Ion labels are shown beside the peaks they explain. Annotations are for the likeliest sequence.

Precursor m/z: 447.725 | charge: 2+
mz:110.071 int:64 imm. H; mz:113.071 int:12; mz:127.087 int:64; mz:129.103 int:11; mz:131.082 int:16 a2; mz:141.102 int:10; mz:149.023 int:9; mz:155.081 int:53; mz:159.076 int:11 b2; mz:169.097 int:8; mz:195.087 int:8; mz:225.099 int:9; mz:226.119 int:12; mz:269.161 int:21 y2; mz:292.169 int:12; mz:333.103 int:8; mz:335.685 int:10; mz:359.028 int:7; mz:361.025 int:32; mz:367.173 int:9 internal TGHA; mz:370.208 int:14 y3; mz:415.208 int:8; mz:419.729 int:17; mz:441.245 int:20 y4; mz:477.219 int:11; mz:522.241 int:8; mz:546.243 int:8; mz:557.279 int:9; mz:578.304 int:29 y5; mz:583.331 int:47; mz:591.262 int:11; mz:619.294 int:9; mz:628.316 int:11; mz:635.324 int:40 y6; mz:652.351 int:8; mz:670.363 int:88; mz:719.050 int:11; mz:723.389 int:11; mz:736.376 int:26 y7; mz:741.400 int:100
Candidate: ASTGHATHL
Estimated confidence: 0.99
Other candidates: -
Calculated monoisotopic mass: 893.4355 Da; Cleavages seen: 6 of 8; Protein's organism: Homo sapiens; Order taken from the database: A1-S2, H8-L9
Apparently also in the isolation window: GPASHSRAL, charge 2, m/z 448.24; its peaks: b2 155.081, b3 226.119, y5 583.331, y6 670.363, y7 741.400

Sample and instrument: Organism: Homo sapiens. Sample details: material: lung tumor tissue; clinical group: non-small cell lung carcinoma; extract: MHC class I immunoprecipitation (W6/32), eluted peptides. The peptides were not produced by a protease digestion step. These spectra were measured on orbitrap.